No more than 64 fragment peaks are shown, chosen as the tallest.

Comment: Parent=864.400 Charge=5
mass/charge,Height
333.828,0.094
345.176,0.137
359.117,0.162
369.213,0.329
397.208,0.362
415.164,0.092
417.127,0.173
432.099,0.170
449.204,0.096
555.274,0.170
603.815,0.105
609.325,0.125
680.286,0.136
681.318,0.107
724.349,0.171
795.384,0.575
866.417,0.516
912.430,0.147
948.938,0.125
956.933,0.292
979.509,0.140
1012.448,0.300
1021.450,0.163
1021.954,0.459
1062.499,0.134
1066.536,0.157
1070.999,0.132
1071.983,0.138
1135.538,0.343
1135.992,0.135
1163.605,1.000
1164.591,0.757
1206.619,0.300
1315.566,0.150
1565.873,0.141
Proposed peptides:
#1 EC[+57.0215]C[+57.0215]EKPLLEK[+57.0215]SHC[+57.0215]IAEVENDEMPADLPSLAADFVESK - doubtful
#2 EC[+57.0215]C[+57.0215]EK[+57.0215]PLLEKSHC[+57.0215]IAEVENDEMPADLPSLAADFVESK - doubtful
#3 EC[+57.0215]C[+57.0215]EKPLLEKSH[+57.0215]C[+57.0215]IAEVENDEMPADLPSLAADFVESK - doubtful
Localization is not certain.
Matched peaks (top candidate):
mz,ion
1163.605,y11
795.384,y7
866.417,y8
397.208,PADL internal
1135.538,b18(2+)
369.213,PSLA internal
1012.448,b8-H2O
956.933,b15(2+)
724.349,y6
555.274,PSLAAD internal
432.099,b3-H2O
1021.450,b16(2+)
359.117,END internal
1066.536,y10
912.430,b14-H2O(2+)
979.509,y9
345.176,y3-H2O
1062.499,b17-NH3(2+)
1070.999,b17(2+)
609.325,y5
681.318,b16(3+)
415.164,MPAD internal

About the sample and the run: In terms of species, the sample is from Homo sapiens. Enzyme: trypsin. Data acquired on LTQ Orbitrap Velos.